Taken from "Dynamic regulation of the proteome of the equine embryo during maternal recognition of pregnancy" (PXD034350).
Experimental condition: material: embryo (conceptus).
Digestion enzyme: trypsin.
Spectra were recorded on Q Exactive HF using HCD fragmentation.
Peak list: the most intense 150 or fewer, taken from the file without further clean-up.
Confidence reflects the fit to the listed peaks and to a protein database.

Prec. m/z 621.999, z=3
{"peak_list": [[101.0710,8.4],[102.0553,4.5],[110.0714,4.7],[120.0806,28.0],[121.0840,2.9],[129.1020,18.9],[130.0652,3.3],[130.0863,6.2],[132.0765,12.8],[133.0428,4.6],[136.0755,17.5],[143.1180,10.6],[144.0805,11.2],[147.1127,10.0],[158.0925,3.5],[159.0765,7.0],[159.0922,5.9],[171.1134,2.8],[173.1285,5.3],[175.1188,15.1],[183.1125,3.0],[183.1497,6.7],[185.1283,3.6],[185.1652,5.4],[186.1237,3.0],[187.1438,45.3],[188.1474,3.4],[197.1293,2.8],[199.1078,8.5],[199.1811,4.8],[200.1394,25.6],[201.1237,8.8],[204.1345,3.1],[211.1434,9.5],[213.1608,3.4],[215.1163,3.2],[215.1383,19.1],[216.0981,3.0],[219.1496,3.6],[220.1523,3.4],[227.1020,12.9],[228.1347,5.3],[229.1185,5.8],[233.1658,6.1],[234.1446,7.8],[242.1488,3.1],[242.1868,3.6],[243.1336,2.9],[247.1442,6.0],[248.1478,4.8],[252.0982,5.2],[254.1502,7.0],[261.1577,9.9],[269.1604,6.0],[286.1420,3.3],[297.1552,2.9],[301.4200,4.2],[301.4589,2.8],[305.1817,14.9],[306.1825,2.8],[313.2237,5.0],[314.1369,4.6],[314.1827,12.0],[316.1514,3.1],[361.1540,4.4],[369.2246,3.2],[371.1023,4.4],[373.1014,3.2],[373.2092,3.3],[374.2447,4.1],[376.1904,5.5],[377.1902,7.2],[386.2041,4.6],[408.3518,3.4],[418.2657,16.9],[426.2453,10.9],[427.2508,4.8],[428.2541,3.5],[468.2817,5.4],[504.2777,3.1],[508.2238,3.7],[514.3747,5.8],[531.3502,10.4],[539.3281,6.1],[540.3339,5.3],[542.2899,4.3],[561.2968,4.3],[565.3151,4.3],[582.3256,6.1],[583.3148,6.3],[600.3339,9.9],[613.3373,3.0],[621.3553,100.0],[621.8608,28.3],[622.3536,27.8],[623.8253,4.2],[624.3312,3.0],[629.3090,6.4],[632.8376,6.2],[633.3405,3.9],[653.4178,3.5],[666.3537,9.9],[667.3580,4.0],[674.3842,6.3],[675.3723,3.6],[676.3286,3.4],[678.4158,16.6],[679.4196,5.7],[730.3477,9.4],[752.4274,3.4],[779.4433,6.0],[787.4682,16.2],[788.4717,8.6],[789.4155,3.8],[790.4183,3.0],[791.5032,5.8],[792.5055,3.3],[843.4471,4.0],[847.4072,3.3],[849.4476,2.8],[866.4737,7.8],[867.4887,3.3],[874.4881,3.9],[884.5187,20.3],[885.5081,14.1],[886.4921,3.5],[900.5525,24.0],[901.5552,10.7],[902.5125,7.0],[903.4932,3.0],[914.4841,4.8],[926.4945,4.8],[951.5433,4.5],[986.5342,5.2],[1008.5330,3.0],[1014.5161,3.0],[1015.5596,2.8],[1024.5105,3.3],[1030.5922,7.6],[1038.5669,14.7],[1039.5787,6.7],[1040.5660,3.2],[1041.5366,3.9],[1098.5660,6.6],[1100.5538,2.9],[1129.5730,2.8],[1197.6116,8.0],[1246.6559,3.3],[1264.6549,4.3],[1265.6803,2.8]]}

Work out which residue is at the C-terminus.
It is lysine (K).

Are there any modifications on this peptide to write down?
Yes. Modification(s): carbamidomethylation on C10.

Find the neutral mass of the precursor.
1862.975 Da, obtained as 3 × (m/z − 1.00728).

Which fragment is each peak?
147.1127 y1 +K, 234.1446 y2 +S, 305.1817 y3 +A, 418.2657 y4 +I, 531.3502 y5 +I, 678.4158 y6 +F, 791.5032 y7 +L, 951.5433 y8 +C(cam), 1038.5669 y9 +S, 1264.6549 y11 +PE, 632.8376 y11^2, 215.1383 b2 +TL, 373.2092 b4 +AS, 600.3339 b6 +LN, 129.1020 y1-H2O, 130.0863 y1-NH3, 201.1237 y4-NH3^2, 1246.6559 y11-H2O, 623.8253 y11-H2O^2, 197.1293 b2-H2O, 468.2817 b5-H2O, 582.3256 b6-H2O, 583.3148 b6-NH3, 187.1438 a2, 314.1369 internal PES, 361.1540 internal SC(cam)L, 374.2447 internal LFI, 386.2041 internal ASLN, 508.2238 internal SC(cam)LF, 102.0553 imm(E), 120.0806 imm(F), 133.0428 imm(C(cam)), 121.0840 imm(F) 13C, 188.1474 a2 13C, 306.1825 y3 13C, 624.3312 y11-H2O^2 13C, 633.3405 y11^2 13C, 679.4196 y6 13C, 792.5055 y7 13C, 1039.5787 y9 13C

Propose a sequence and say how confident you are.
1. TLASLNPESC(cam)LFIIASK | secure

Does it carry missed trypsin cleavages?
Missed sites: 0.

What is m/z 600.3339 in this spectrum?
At m/z 600.3339 the ion is b6, which denotes the first 6 residues (TLASLN), charge 1+.

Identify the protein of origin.
Glucose-6-phosphate isomerase (GPI, A0A9L0SXU9), residues 283 to 299 (other genes whose proteins hold it: 1).

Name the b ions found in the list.
b2, b4 and b6.